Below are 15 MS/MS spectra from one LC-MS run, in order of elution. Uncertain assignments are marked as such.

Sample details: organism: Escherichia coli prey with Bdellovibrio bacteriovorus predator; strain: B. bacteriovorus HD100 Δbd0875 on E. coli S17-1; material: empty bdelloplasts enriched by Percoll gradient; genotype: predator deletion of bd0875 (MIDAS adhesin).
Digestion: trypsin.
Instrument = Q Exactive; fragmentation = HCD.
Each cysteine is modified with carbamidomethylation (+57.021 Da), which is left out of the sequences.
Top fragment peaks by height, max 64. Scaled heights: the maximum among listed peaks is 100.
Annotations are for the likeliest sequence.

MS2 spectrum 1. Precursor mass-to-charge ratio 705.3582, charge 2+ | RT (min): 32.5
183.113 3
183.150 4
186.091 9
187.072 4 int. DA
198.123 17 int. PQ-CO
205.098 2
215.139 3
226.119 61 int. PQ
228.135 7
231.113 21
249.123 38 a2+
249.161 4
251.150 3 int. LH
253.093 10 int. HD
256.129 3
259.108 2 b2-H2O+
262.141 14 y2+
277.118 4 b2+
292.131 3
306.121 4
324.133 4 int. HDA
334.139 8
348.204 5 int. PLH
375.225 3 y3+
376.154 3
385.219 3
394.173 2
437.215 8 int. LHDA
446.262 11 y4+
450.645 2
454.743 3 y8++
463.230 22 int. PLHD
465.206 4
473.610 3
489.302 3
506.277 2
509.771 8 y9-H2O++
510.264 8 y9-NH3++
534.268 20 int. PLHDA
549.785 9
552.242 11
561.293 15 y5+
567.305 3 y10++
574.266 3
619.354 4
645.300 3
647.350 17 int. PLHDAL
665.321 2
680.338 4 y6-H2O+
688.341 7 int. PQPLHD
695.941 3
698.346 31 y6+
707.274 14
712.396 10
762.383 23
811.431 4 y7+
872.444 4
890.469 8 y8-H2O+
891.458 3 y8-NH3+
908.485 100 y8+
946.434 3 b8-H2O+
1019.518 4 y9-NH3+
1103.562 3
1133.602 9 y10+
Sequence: EFPQPLHDALDK (very high)
Calculated monoisotopic mass: 1408.6987 Da
Cleavages seen: 8 of 11
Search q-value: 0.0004

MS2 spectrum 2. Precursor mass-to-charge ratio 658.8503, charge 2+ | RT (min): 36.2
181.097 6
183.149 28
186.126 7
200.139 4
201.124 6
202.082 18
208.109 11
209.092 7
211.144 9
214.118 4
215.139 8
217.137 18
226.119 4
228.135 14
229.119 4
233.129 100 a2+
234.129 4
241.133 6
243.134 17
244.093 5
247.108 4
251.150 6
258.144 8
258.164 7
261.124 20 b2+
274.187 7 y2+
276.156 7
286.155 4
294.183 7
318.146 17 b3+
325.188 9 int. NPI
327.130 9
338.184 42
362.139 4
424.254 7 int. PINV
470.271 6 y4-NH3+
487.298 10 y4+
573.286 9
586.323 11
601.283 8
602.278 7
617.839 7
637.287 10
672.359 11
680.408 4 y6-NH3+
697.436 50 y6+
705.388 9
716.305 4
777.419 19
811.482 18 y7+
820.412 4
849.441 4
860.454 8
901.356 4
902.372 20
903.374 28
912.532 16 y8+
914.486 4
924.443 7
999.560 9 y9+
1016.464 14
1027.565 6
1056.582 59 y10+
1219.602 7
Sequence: (+26.02)-AYGSTNPINVVR (moderate)

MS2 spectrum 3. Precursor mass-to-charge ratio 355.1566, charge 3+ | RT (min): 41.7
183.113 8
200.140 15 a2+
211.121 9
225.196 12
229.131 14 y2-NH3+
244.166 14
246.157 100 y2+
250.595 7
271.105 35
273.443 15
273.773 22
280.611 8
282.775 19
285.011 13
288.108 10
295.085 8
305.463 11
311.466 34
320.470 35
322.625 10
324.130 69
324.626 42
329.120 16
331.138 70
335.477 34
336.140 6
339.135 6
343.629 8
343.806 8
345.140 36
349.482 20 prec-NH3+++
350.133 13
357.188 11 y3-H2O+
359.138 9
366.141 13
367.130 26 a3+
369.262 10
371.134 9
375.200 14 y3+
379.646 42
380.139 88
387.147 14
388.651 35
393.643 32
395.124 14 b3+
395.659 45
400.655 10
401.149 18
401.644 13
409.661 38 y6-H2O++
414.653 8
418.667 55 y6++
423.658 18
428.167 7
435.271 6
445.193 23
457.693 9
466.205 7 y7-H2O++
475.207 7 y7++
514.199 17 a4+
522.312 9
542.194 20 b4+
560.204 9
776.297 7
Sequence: NIEFFEAR with a calcium ion in place of two protons (+37.947 Da); the site is not settled (high)

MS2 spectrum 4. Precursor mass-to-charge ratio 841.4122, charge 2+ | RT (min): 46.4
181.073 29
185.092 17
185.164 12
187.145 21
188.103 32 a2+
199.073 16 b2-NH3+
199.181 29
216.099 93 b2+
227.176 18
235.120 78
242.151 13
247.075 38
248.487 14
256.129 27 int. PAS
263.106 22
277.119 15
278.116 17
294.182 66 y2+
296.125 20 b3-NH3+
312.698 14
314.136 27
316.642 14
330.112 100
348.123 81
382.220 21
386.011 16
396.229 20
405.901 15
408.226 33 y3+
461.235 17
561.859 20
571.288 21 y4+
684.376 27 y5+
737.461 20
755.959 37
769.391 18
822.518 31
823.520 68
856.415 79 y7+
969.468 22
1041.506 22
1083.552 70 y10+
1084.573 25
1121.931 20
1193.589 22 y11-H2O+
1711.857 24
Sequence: NTPASQGGIGDLYNFK (high)
Calculated monoisotopic mass: 1680.8107 Da
Cleavages seen: 7 of 15
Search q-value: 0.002

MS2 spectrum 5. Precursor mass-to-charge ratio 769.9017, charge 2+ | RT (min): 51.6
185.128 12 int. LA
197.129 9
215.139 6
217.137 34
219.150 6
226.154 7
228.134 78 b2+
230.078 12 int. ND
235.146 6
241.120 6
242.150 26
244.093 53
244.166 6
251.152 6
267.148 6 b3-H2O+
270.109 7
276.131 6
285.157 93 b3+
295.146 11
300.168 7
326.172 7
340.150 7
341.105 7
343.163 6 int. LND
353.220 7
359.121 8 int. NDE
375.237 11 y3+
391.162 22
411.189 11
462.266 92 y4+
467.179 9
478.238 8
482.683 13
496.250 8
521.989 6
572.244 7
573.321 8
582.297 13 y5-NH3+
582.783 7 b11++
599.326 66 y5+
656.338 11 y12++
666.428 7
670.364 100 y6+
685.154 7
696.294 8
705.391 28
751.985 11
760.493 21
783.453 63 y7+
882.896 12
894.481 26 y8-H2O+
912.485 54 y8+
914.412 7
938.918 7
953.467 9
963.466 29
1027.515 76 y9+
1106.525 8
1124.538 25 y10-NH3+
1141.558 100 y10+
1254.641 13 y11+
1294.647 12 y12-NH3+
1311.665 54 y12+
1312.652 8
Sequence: (+43.01)-ALGLNDELAHSSIR (moderate)

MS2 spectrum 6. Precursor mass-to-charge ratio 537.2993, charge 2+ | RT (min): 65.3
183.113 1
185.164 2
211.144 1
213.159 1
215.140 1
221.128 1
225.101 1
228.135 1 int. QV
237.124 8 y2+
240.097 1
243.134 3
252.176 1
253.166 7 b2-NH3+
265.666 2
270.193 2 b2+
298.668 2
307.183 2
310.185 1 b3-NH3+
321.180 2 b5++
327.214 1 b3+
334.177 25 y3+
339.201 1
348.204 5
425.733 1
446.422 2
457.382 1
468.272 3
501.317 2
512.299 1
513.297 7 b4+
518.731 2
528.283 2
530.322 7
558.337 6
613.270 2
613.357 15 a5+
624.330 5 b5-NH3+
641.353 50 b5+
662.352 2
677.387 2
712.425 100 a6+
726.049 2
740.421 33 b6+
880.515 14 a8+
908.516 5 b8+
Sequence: LRGWQVPAF (very high)
Calculated monoisotopic mass: 1072.5818 Da
Cleavages seen: 7 of 8
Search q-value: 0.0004

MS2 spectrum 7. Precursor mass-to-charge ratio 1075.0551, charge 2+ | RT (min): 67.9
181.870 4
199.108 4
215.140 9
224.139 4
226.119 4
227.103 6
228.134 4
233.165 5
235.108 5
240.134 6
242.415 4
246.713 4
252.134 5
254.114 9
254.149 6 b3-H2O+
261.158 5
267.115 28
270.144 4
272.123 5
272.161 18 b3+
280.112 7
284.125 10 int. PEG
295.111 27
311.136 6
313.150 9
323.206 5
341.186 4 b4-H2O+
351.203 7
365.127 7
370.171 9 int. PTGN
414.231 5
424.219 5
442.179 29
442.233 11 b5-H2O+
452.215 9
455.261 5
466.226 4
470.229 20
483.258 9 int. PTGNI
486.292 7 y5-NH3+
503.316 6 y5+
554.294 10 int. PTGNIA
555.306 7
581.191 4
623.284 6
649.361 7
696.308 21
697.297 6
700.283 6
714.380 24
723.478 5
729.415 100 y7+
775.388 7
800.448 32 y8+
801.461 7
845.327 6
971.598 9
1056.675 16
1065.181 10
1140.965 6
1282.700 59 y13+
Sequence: GLTSTVCFPTGNIAPEGSVIK selected as M+1 (high)
Calculated monoisotopic mass: 2147.0933 Da
Cleavages seen: 5 of 20
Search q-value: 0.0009

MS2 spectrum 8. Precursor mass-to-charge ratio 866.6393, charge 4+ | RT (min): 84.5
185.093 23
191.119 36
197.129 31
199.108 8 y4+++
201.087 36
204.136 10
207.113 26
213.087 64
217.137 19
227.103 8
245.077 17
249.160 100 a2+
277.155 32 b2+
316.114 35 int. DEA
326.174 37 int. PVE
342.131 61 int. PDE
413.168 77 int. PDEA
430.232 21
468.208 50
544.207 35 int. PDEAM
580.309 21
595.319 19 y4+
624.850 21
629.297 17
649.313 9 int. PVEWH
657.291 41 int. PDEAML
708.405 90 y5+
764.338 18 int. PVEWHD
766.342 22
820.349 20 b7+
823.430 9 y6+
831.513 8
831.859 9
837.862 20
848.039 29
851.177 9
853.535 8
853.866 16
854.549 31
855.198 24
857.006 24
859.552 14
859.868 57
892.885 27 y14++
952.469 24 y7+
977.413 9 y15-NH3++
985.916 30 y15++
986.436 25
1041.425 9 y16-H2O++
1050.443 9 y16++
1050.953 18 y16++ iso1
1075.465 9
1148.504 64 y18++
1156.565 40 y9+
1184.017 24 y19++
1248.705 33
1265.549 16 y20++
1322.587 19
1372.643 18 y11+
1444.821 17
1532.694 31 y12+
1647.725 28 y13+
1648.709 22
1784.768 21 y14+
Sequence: IYPDEAMLYAPVEWHDCSEGFEDIRYEK selected as M+1 (very high)
Calculated monoisotopic mass: 3461.5220 Da
Cleavages seen: 16 of 27
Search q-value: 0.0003

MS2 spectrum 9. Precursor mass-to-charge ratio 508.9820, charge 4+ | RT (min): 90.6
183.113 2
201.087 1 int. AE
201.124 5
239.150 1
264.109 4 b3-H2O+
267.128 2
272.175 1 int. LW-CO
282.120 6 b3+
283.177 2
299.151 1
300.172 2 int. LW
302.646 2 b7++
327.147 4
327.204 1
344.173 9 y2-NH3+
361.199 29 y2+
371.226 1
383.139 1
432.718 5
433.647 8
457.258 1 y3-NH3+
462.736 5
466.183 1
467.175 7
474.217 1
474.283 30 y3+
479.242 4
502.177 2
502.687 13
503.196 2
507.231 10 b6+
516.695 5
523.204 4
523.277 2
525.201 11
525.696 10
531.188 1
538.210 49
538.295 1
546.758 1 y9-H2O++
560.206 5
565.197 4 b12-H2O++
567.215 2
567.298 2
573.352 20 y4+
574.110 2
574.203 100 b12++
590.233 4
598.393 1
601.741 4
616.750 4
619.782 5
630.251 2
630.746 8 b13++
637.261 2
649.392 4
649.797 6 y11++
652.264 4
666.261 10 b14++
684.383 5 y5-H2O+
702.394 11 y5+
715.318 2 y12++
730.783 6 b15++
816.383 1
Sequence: SGHPGAPMGMADIAEVLWR and a calcium ion in place of two protons (+37.947 Da), position not fixed by the fragments (high)

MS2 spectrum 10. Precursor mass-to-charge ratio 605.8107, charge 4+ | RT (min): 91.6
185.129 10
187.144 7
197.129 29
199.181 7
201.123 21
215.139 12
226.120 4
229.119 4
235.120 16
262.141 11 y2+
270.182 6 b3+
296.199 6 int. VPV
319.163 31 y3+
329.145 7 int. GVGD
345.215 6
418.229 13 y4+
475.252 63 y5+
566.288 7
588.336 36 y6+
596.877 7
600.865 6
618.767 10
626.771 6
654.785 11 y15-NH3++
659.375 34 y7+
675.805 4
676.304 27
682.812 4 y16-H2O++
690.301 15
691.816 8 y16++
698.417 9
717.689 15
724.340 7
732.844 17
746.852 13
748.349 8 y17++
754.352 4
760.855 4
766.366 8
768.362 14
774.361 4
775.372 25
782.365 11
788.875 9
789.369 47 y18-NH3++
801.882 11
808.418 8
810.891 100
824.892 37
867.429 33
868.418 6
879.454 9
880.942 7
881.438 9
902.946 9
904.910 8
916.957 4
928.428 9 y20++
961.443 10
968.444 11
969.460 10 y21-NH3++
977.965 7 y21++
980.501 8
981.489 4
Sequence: LGVPVVCTVIGEGGSGGALAIGVGDK with a calcium ion in place of two protons (+37.947 Da); the site is not settled (low)

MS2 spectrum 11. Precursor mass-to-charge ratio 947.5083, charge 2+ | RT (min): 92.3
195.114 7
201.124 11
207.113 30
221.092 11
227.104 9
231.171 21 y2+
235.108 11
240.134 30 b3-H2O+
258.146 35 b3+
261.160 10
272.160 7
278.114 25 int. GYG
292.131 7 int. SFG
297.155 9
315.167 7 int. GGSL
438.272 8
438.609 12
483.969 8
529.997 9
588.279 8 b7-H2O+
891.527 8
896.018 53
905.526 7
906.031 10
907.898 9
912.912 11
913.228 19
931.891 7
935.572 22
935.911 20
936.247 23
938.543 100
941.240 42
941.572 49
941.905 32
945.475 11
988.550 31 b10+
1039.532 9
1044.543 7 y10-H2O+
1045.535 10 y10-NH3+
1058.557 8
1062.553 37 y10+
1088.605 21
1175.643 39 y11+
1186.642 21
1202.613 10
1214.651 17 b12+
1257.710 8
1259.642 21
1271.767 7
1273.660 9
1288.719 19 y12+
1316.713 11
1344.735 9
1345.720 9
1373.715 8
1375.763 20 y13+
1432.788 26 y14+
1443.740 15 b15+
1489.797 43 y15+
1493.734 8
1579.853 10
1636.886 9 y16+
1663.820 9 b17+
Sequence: GLSFGGSLIRPEATGYGLV (very high)
Calculated monoisotopic mass: 1892.9996 Da
Cleavages seen: 11 of 18
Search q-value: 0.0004

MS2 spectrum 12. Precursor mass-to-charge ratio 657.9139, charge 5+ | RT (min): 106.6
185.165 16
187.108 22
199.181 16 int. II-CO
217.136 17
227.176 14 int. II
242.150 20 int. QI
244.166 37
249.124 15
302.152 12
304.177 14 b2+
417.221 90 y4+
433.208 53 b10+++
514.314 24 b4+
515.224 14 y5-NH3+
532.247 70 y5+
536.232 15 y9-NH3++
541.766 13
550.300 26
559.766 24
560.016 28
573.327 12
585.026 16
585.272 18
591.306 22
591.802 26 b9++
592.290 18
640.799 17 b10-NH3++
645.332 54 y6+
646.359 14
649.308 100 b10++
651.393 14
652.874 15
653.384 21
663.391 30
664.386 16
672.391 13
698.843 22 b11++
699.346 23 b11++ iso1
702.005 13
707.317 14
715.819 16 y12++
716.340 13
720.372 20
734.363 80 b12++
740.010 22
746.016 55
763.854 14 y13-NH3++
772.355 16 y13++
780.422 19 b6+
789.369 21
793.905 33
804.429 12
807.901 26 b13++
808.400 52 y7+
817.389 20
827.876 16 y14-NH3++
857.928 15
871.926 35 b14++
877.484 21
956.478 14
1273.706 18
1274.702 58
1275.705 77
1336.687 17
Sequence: RFPLHEMRDDVAFQIINDELYLDGNAR with a calcium ion in place of two protons (+37.947 Da) (unlocalised) (high)

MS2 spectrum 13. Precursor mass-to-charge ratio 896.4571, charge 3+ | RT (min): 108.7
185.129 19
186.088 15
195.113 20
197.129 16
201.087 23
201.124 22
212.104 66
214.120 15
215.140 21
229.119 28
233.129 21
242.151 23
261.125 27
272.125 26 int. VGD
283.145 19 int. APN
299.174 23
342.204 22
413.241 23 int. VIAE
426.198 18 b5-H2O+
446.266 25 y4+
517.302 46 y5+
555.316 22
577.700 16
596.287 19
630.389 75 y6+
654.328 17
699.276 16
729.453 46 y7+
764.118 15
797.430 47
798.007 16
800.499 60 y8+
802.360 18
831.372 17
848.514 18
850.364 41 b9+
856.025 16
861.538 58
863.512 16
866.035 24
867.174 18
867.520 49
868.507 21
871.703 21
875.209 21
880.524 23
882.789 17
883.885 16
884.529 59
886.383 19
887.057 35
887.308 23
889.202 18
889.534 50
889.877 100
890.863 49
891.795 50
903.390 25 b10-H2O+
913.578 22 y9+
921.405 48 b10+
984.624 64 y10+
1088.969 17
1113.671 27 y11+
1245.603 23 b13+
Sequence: TAVGDEGGYAPNLGSNAEALAVIAEAVK (high)
Calculated monoisotopic mass: 2686.3450 Da
Cleavages seen: 11 of 27
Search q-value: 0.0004

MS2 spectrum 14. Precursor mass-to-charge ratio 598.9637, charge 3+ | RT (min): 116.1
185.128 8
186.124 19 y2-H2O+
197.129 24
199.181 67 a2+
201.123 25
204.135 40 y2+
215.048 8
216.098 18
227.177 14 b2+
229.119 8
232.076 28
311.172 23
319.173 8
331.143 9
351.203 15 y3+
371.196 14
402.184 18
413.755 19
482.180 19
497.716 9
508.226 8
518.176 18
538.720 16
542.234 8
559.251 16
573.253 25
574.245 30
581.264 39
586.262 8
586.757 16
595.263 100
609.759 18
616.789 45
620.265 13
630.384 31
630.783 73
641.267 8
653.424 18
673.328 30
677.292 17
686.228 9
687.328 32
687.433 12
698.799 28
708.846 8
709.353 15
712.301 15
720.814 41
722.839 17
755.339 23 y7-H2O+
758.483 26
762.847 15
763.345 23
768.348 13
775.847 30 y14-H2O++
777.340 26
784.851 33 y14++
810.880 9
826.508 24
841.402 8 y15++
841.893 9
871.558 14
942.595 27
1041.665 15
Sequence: LLSNFFAQTEALAFGK with a calcium ion in place of two protons (+37.947 Da) (unlocalised) (very low)

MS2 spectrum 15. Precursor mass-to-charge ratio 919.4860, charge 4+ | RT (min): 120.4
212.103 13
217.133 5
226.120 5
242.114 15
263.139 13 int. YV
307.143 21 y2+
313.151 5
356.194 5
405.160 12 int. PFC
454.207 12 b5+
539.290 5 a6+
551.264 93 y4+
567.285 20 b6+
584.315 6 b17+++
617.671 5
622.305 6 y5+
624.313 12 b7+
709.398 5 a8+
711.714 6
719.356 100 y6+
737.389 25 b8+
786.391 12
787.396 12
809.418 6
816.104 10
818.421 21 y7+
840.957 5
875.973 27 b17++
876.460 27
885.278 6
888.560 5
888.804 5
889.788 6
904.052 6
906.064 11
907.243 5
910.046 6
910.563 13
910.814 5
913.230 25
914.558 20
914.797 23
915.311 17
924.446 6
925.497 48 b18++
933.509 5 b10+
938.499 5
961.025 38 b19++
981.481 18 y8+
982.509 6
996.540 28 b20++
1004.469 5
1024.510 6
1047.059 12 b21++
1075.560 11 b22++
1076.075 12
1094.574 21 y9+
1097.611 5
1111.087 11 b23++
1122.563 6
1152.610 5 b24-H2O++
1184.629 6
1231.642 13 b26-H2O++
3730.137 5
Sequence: GGTTHLGLPVFNTVREAVAATGATASVIYVPAPFCK selected as M+2 (very high)
Calculated monoisotopic mass: 3671.9134 Da
Cleavages seen: 19 of 35
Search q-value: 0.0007